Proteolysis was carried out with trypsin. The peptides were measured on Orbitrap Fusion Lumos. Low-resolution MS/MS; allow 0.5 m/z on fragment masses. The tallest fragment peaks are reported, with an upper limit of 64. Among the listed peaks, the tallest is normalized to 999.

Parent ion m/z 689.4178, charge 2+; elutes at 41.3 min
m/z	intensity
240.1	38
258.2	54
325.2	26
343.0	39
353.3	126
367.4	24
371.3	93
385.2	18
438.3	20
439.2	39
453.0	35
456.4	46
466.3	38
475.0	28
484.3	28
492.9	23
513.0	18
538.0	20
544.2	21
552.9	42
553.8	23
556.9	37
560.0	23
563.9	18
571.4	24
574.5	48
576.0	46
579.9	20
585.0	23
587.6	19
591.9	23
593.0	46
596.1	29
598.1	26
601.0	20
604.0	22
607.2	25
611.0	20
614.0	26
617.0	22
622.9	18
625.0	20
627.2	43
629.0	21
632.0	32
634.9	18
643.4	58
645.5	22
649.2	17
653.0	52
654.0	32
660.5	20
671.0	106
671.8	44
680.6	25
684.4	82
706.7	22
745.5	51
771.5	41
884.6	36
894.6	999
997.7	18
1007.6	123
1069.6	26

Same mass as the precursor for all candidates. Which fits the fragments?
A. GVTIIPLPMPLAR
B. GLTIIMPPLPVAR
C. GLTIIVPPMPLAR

Option: A; peptide: GVTIIPLPMPLAR. Totals of matched b and y ions: 11 for A, 5 for B and 8 for C.

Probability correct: 0.99
Explained peaks: 240.1 (b3-H2O), 258.2 (b3), 353.3 (b4-H2O), 371.3 (b4), 438.3 (y4-H2O), 466.3 (b5-H2O), 484.3 (b5), 684.4 (y6), 894.6 (y8), 1007.6 (y9)